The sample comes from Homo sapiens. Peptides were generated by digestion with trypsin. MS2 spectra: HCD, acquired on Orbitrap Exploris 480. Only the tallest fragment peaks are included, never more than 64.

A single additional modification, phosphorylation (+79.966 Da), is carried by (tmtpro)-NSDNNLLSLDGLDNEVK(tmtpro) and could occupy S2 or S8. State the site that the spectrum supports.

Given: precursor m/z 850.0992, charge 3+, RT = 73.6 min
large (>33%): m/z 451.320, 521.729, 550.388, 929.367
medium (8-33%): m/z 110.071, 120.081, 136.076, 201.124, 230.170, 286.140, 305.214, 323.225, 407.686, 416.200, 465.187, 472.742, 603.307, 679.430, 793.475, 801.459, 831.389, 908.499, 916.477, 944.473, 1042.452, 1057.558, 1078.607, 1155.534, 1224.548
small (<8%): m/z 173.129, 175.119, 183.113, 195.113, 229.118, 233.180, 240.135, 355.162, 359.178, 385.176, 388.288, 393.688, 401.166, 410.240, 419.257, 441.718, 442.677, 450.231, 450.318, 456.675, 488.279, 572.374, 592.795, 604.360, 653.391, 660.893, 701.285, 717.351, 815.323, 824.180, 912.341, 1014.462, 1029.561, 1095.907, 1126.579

The site is S2, that is, (tmtpro)-NS(ph)DNNLLSLDGLDNEVK(tmtpro). The ions b5 at 929.367, b6 at 1042.452 and b7 at 1155.534 fit S2 and not S8.

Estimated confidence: 99%
Ion assignments: y1 (451.32) | y2 (550.39) | y3 (679.43) | y4 (793.48) | y5 (908.50) | y7 (1078.61) | b1 (419.26) | b3 (701.29) | b4 (815.32) | b5 (929.37) | b6 (1042.45) | b7 (1155.53) | y12-H2O++ (801.46) | b2-H3PO4 (488.28) | b3-H3PO4 (603.31) | b4-H3PO4 (717.35) | b5-H3PO4 (831.39) | b5-NH3 (912.34) | b6-H3PO4 (944.47) | b7-H3PO4 (1057.56) | b8-H2O (1224.55) | a6 (1014.46) | int LS-CO (173.13) | int LS-H2O (183.11) | int LS (201.12) | int LD (229.12) | int LDG (286.14) | int DGLD (401.17) | cleaved tag (305.21)